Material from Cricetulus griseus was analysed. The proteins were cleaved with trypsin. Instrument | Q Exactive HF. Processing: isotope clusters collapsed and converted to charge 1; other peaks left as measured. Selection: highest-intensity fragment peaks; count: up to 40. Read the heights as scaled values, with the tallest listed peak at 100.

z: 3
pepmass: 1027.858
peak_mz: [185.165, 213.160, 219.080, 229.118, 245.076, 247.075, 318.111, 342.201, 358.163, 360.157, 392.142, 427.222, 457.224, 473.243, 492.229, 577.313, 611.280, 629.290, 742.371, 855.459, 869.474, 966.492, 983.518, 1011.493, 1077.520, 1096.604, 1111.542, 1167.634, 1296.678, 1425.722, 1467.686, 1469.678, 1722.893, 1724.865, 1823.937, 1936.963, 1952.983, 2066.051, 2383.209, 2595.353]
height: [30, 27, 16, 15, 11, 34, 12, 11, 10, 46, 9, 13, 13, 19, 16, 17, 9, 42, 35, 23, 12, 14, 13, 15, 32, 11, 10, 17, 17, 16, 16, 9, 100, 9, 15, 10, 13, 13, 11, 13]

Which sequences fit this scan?
VLLDEFGNQIETPSIEEALQIIHDTEK (near certain, 99%)

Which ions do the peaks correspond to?
- 1722.893: y15
- 629.290: y5
- 742.371: y6
- 185.165: a2
- 213.160: b2
- 855.459: y7
- 1296.678: y11
- 1167.634: y10
- 492.229: y4
- 1425.722: y12
- 1823.937: y16
- 229.118: int(LD)
- 966.492: y8-17
- 1952.983: y17
- 983.518: y8
- 2066.051: y18
- 1096.604: y9
- 342.201: int(LLD)
- 245.076: int(DE)
- 358.163: int(LDE)
- 611.280: y5-18
- 392.142: int(DEF)

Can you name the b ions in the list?
b2.

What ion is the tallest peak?
m/z 1722.893 is due to y15, that is, the last 15 residues (PSIEEALQIIHDTEK), charge 1+.

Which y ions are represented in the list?
y4, y5, y6, y7, y8, y9, y10, y11, y12, y15, y16, y17 and y18.